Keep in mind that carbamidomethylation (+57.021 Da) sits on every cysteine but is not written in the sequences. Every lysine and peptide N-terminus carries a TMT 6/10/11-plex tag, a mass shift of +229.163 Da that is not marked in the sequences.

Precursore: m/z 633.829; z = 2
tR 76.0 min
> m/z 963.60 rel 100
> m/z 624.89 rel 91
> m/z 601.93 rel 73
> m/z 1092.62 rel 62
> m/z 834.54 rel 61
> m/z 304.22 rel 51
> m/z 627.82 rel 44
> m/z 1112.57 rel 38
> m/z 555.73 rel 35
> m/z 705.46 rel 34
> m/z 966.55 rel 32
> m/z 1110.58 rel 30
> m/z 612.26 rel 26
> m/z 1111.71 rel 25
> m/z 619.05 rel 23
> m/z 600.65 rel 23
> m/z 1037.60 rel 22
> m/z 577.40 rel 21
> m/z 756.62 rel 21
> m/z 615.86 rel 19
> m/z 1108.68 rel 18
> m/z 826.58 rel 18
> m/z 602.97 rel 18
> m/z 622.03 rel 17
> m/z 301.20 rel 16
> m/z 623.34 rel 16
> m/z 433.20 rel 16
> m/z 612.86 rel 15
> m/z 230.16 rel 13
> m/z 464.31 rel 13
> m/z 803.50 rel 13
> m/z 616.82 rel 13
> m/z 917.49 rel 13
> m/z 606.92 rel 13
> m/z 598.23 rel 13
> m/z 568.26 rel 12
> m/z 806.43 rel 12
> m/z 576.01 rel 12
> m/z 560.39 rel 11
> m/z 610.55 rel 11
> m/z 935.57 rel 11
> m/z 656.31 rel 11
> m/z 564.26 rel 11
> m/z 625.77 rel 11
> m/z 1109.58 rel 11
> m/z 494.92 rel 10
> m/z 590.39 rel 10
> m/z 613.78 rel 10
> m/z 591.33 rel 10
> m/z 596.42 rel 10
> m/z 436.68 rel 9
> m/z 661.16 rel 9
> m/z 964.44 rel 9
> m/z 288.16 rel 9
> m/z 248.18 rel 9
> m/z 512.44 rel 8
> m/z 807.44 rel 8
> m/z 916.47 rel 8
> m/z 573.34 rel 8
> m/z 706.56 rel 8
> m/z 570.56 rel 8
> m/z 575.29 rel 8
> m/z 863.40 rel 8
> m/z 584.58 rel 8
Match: AYLQEEER (0.99)
PTMs: only the fixed ones; Share of listed intensity explained: 40%; Backbone bonds with an ion: 7 of 7; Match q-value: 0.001; From protein: Inositol 1,4,5-trisphosphate-gated calcium channel ITPR3 (Itpr3, P70227); Neutral mass: 1265.643 Da; Residues the ladder does not order: none
Fragment ions:
304.22: y2
433.20: y3
803.50: y6
966.55: y7
301.20: b1
464.31: b2
577.40: b3
705.46: b4
834.54: b5
963.60: b6
1092.62: b7
935.57: a6
624.89: p-H2O^2
706.56: b4 M+1
964.44: b6 M+1

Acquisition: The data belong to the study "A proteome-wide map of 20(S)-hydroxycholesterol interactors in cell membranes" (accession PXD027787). Material from Mus musculus was analysed. Sample conditions: strain: NIH3T3; material: cell lysate; extract: biotinylated 20(S)-hydroxycholesterol probe pulldown; method: TMT10plex labelling, real-time search. Proteolysis was carried out with trypsin. The experiment used CID for fragmentation. The fragment scans are low resolution (about ±0.5 m/z).